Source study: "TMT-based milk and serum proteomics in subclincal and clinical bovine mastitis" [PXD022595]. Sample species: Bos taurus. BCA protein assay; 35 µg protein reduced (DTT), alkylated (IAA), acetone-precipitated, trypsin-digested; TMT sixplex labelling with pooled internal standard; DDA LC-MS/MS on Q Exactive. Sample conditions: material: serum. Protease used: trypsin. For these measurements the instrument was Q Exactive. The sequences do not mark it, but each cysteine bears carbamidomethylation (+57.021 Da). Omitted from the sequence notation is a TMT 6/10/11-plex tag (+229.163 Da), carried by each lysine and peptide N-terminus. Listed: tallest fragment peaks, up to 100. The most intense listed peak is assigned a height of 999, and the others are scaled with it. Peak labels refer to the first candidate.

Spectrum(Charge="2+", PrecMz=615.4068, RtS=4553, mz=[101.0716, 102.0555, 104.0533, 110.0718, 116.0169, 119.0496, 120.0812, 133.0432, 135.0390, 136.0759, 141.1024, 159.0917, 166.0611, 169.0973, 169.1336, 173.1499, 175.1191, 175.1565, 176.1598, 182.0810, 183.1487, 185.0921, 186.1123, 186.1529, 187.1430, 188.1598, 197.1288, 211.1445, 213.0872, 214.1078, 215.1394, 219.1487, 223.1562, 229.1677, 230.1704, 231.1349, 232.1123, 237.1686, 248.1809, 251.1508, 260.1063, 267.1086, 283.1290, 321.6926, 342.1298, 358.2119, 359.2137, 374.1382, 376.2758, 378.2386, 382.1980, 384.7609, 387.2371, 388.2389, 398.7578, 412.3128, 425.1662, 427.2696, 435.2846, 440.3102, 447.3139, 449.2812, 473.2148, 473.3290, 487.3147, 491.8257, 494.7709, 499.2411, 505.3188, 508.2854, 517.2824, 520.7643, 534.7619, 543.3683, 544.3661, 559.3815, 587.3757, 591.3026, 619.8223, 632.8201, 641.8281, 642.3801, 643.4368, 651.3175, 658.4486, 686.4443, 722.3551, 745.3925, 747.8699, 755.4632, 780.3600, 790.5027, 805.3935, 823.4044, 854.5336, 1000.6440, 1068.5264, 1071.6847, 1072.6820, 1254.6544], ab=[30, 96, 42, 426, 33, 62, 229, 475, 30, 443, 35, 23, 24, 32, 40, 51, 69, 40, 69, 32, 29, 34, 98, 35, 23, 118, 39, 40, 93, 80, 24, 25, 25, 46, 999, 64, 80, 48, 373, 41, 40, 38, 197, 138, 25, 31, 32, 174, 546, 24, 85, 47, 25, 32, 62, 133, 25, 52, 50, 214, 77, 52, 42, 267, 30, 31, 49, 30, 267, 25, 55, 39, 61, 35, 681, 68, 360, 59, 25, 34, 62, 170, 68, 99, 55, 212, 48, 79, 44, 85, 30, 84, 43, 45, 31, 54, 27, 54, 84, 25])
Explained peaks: 376.2758 (y1); 447.3139 (y2); 544.3661 (y3); 643.4368 (y4); 790.5027 (y5); 440.3102 (b2); 587.3757 (b3); 686.4443 (b4); 854.5336 (b6); 412.3128 (a2); 559.3815 (a3); 658.4486 (a4); 120.0812 (immonium F); 230.1704 (tag ion)
Rank 1: PIFVPAK (high, 95%)
Mods: only the fixed ones
Formula: C55[13C]8H102N10[15N]2O12
Calculated monoisotopic mass: 1228.7949 Da
Share of listed intensity explained: 37%
Bonds covered: 5 of 6
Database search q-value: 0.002
Protein: CD5 molecule like (CD5L, A6QNW7)
Location: 389-395
Residues the ladder does not order: P1-I2